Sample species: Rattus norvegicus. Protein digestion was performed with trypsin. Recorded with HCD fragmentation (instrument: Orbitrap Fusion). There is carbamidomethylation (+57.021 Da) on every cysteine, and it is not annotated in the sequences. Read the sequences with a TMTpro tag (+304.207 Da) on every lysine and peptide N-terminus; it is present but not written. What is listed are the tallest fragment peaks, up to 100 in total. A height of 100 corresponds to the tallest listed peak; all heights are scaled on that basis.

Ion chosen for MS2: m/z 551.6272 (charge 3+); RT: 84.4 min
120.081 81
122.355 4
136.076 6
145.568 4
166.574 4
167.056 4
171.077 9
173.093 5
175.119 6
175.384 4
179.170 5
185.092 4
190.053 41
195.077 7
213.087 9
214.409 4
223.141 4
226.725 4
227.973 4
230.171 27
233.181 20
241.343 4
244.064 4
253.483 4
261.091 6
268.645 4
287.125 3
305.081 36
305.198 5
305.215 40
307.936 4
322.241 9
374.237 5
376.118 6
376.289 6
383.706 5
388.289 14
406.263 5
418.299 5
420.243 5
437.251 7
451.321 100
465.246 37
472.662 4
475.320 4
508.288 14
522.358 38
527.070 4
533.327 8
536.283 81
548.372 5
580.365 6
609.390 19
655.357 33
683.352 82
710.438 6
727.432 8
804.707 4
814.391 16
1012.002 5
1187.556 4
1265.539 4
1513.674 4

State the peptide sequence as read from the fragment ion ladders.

In neutral form, the 3+ precursor at m/z 551.6272 has a mass of 1651.860 Da.

The y ladder begins at 19.018 (water plus a proton) and is read from the C-terminus:
y1 451.321: +432.303 = K(+304.21)
y2 522.358: +71.037 = A
y3 609.390: +87.032 = S
y4 710.438: +101.048 = T
What remains between the final y ion and the whole peptide (MH+)? 942.43 = a gap, not read here

With a proton (1.007) as the starting point, the b ladder from the N-terminus reads:
b1 465.246: +464.239 = C(+57.02) with the terminal +304.21
b2 536.283: +71.037 = A
b3 683.352: +147.069 = F
b4 814.391: +131.039 = M

Joining the ladders at b 814.391 and y 710.438: 129.05 = E

Match = CAFMETSAK, mass (calc.) = 1651.856 Da.

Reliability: very high
Assignments: y1+ (451.321), b3+ (683.352), imm(F) (120.081), b2+ (536.283), tag ion (305.215), y2+ (522.358), b1+ (465.246), a3+ (655.357), y3+ (609.390), b4+ (814.391), a2+ (508.288), a1+ (437.251), y4+ (710.438), int. ME (261.091), y5++ (420.243), y3++ (305.198)